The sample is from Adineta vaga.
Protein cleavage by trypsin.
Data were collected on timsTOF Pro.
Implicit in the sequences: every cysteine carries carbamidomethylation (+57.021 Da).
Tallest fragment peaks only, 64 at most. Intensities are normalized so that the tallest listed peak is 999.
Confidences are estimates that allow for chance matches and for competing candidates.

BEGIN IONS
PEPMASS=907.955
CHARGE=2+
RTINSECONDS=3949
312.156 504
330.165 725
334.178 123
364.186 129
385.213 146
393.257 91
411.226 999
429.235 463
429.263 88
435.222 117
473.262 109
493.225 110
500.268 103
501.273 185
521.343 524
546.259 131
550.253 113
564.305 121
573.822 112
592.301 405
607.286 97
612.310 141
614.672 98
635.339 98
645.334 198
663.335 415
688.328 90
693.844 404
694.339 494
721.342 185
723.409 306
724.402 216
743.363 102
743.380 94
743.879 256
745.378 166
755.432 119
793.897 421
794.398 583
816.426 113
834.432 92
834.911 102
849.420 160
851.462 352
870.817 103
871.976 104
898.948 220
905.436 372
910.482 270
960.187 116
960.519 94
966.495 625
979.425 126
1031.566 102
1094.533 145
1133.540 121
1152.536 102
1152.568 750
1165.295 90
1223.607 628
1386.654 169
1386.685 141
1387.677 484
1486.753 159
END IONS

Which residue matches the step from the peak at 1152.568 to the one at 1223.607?
For a gap of 71.039, the match is alanine (A), with residue mass 71.037.

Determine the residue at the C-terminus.
Lysine, symbol K.

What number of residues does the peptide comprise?
The peptide is 15 residues long.

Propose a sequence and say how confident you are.
DITVYAWDQSDKFVK
Chance of being right: 99%
Next best: none

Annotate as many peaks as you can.
b4-H2O+	411.23
y9+	1152.57
b3+	330.17
y10+	1223.61
y8+	966.50
y13++ isotope	794.40
y4+	521.34
b3-H2O+	312.16
b4+	429.24
y13++	793.90
b6+	663.34
b5+	592.30
y11++	693.84
y7+	851.46
y6+	723.41
parent-H2O++	898.95
b6-H2O+	645.33
y11+	1386.65
b7+	849.42
y10++	612.31
internal-TVY	364.19
internal-VYA	334.18
a5+	564.31
internal-TVYA	435.22
b14++	834.91
a6+	635.34
y12++	743.38
y7-NH3+	834.43
y3+	393.26

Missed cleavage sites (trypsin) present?
1, after K12.